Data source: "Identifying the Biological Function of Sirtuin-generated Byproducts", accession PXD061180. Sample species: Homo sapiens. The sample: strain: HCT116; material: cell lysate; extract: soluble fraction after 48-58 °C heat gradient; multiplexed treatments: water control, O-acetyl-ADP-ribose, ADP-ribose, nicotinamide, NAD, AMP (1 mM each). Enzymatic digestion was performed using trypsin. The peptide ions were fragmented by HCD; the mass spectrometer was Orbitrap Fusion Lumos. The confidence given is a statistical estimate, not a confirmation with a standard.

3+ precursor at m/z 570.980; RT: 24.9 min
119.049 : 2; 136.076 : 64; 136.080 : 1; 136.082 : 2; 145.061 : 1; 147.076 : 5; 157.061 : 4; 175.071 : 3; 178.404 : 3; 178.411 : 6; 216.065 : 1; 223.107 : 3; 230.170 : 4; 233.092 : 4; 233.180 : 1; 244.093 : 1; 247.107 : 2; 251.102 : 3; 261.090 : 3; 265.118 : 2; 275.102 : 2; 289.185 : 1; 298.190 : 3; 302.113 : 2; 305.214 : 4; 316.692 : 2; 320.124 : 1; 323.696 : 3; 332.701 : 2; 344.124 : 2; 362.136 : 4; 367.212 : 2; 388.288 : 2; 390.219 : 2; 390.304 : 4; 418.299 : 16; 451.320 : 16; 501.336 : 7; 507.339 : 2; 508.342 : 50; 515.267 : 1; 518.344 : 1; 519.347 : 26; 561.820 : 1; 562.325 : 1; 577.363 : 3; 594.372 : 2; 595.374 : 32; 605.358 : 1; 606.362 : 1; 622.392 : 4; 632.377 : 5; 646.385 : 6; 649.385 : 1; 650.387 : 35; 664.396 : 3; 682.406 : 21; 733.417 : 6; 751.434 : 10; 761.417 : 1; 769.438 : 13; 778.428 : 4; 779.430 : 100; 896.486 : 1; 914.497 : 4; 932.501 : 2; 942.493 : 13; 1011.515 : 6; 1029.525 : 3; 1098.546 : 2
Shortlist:
1) [+304.2071]-ITMEYSSSGK[+304.2071] [99%]
Modified residues: a TMTpro tag on the N-terminus and a TMTpro tag on K10 | Chemical formula: C62[13C]14H125N13[15N]4O24S | Calculated monoisotopic mass: 1709.9155 Da | Explained intensity: 86% | Cleavages seen: 9 of 9 | Organism: Homo sapiens | Order not fixed by the main ion series: none
Fragment assignments:
* 779.430 = b(4)+
* 136.076 = imm(Y)
* 508.342 = y(2)+
* 650.387 = b(3)+
* 595.374 = y(3)+
* 519.347 = b(2)+
* 682.406 = y(4)+
* 418.299 = b(1)+
* 451.320 = y(1)+
* 769.438 = y(5)+
* 942.493 = b(5)+
* 751.434 = y(5)-H2O+
* 501.336 = b(2)-H2O+
* 1011.515 = b(6)-H2O+
* 147.076 = internal SS-CO
* 632.377 = b(3)-H2O+
* 305.214 = cleaved tag
* 914.497 = y(6)-H2O+
* 390.304 = a(1)+
* 233.092 = internal YS-H2O
* 157.061 = internal SS-H2O
* 362.136 = internal TME
* 622.392 = a(3)+
* 1029.525 = b(6)+
* 251.102 = internal YS
* 261.090 = internal ME
* 175.071 = internal SS
* 298.190 = y(3)++
* 577.363 = y(3)-H2O+
* 223.107 = internal YS-CO
* 664.396 = y(4)-H2O+
* 332.701 = y(4)-H2O++
* 1098.546 = b(7)-H2O+
* 932.501 = y(6)+
* 289.185 = y(3)-H2O++
* 145.061 = internal SG
* 761.417 = b(4)-H2O+